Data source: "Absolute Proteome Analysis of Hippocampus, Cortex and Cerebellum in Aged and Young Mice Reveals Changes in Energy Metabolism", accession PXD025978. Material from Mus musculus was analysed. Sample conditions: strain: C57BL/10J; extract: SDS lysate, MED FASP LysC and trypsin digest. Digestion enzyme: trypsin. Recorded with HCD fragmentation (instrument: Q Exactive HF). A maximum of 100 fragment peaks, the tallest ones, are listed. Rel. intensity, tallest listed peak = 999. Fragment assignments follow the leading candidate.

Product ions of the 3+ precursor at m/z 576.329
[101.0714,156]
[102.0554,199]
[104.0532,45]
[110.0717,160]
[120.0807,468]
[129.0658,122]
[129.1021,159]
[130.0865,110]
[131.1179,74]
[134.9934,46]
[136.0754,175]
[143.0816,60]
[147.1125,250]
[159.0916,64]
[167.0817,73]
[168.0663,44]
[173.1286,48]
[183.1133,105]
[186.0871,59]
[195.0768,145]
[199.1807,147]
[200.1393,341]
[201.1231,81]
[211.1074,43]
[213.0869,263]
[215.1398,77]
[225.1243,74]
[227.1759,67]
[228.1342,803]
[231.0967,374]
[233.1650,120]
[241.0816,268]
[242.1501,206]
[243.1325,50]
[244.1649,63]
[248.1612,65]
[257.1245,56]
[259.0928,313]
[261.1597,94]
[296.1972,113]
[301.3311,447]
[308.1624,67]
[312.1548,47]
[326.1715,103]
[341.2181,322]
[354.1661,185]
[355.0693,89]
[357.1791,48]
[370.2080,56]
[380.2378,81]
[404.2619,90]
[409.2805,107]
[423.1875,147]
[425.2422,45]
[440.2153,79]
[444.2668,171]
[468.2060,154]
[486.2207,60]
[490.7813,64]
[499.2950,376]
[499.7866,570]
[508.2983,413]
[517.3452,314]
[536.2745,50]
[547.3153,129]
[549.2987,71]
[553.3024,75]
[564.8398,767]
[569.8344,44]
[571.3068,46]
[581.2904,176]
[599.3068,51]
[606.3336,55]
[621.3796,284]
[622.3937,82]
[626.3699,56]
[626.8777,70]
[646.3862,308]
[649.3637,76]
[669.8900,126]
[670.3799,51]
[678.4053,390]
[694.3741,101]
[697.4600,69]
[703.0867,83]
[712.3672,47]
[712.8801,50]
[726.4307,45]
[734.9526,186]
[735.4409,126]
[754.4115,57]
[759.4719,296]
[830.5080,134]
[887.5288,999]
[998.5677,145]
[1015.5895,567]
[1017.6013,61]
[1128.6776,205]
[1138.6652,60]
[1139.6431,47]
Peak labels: 147.11 y1 +K; 248.16 y2 +T; 404.26 y3 +R; 517.35 y4 +L; 646.39 y5 +E; 759.47 y6 +L; 380.24 y6^2+; 830.51 y7 +A; 887.53 y8 +G; 444.27 y8^2+; 1015.59 y9 +Q; 508.30 y9^2+; 1128.68 y10 +I; 564.84 y10^2+; 621.38 y11^2+ +I; 678.41 y12^2+ +N; 734.95 y13^2+ +L; 259.09 b2 +EE; 486.22 b4 +LN; 599.31 b5 +I; 129.10 y1-18; 130.09 y1-17; 998.57 y9-17; 499.30 y9-18^2+; 499.79 y9-17^2+; 669.89 y12-17^2+; 726.43 y13-17^2+; 241.08 b2-18; 354.17 b3-18; 468.21 b4-18; 581.29 b5-18; 694.37 b6-18; 102.06 a1; 231.10 a2; 571.31 a5; 129.07 internal GA; 186.09 internal QG; 199.18 internal II-28; 200.14 internal LN-28; 215.14 internal EL-28; 225.12 internal EL-18; 227.18 internal II; 228.13 internal LN; 242.15 internal IQ; 243.13 internal EL; 257.12 internal QGA; 341.22 internal LNI; 357.18 internal ELN; 370.21 internal IQGA; 101.07 immonium Q
Putative IDs:
  EELNIIQGALELRTK | 99%
PTMs: none; Molecular formula: C75H131N21O25; Backbone bonds with an ion: 13 of 14; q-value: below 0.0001; Neutral mass: 1725.965 Da